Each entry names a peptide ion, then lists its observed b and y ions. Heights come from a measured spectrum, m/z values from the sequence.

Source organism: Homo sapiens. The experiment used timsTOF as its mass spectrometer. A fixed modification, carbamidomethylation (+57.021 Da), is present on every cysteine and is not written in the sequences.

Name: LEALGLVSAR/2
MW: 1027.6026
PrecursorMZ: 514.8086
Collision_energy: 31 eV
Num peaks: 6
243.134 965 b2
314.171 999 b3
432.257 760 y4
602.362 318 y6
786.483 874 y8
915.526 636 y9

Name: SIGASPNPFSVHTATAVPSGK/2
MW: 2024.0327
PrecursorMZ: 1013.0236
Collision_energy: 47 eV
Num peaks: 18
258.145 999 b3
291.166 879 y3
329.182 396 b4
388.219 982 y4
487.287 301 y5
513.267 293 b6
558.325 482 y6
627.310 491 b7
659.372 698 y7
724.362 732 b8
831.457 327 y9
958.463 740 b10
968.516 198 y10
1067.584 327 y11
1194.590 284 b12
1366.675 190 b14
1467.723 190 b15
1637.828 86 b17

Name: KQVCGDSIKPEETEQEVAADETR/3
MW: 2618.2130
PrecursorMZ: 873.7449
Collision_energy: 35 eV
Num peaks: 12
276.167 999 y2
405.209 740 y3
591.273 446 y5
662.310 237 y6
688.308 316 b6
761.379 503 y7
801.377 467 b14^2
966.463 654 y17^2
1016.519 402 b9
1018.480 352 y9
1147.523 216 y10
1182.037 259 y21^2

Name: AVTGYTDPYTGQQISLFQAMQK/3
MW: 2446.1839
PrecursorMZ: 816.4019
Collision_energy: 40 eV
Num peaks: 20
275.171 468 y2
376.692 730 y6^2
406.212 907 y3
477.249 326 y4
492.245 85 b5
533.292 326 y9^2
593.293 92 b6
605.308 999 y5
708.320 524 b7
752.376 638 y6
865.460 283 y7
952.492 411 y8
968.436 326 b9
1065.576 631 y9
1069.484 439 b10
1126.505 694 b11
1193.635 234 y10
1254.564 347 b12
1378.715 376 y12
1382.622 142 b13

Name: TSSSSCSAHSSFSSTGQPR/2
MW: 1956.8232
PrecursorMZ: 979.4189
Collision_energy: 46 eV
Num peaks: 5
732.363 623 y7
905.342 999 b9
966.464 719 y9
1053.496 612 y10
1226.474 247 b12

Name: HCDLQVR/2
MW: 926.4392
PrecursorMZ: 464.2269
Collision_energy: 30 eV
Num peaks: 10
274.187 93 y2
298.097 87 b2
402.246 30 y3
413.124 152 b3
515.330 310 y4
526.208 46 b4
630.357 358 y5
654.266 94 b5
753.335 13 b6
790.388 999 y6

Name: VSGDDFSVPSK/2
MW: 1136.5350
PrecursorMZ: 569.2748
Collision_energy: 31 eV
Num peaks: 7
331.198 505 y3
430.266 646 y4
517.298 611 y5
664.366 494 y6
779.393 881 y7
951.442 717 y9
1038.474 999 y10

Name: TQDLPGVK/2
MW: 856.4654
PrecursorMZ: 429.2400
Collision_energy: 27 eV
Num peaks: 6
303.203 331 y3
345.140 593 b3
400.255 999 y4
513.340 320 y5
628.366 645 y6
756.425 308 y7

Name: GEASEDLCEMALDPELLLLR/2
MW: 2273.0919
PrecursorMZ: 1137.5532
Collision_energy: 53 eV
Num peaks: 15
401.287 310 y3
474.183 181 b5
589.210 999 b6
627.455 158 y5
702.294 444 b7
756.498 520 y6
853.551 345 y7
862.325 263 b8
968.578 245 y8
1081.662 298 y9
1122.408 234 b10
1152.699 105 y10
1193.445 304 b11
1283.739 140 y11
1421.556 129 b13

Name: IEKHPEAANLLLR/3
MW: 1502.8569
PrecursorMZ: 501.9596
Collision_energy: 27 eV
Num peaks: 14
371.229 256 b3
401.287 396 y3
508.288 999 b4
514.371 500 y4
567.325 591 y10^2
628.414 414 y5
631.372 566 y11^2
695.894 439 y12^2
699.451 439 y6
770.488 146 y7
876.457 177 b8
899.531 207 y8
990.500 213 b9
996.584 292 y9

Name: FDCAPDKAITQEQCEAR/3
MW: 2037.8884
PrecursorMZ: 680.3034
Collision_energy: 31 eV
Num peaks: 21
246.156 434 y2
263.103 269 b2
375.199 457 y3
423.133 240 b3
453.195 655 b8^2
460.698 509 y7^2
494.170 877 b4
535.229 999 y4
624.290 306 b11^2
663.288 203 y5
688.811 396 b12^2
773.370 674 y13^2
792.331 363 y6
808.888 542 y14^2
888.904 339 y15^2
905.382 325 b8
920.389 297 y7
946.417 368 y16^2
1018.466 273 b9
1021.437 273 y8
1119.514 264 b10

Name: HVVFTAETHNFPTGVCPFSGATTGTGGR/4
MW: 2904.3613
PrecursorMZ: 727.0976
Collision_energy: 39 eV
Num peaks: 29
237.135 534 b2
336.203 95 b3
360.685 740 y8^2
447.231 680 y5
483.271 95 b4
511.756 904 b9^2
548.279 603 y6
568.778 172 b10^2
584.319 887 b5
634.788 930 y13^2
642.312 939 b11^2
649.326 594 y7
655.356 517 b6
690.838 680 b12^2
720.364 86 y8
741.362 818 b13^2
769.873 775 b14^2
777.385 999 y9
784.399 560 b7
819.407 612 b15^2
864.417 930 y10
885.417 448 y18^2
885.446 586 b8
899.422 904 b16^2
1011.485 190 y11
1021.483 534 b18^2
1108.538 474 y12
1136.548 405 b10
1283.617 405 b11

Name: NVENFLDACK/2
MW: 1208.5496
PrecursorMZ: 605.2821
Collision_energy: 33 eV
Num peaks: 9
307.143 589 y2
343.161 581 b3
378.181 689 y3
457.204 496 b4
493.208 844 y4
606.292 619 y5
753.360 209 y6
867.403 341 y7
996.445 999 y8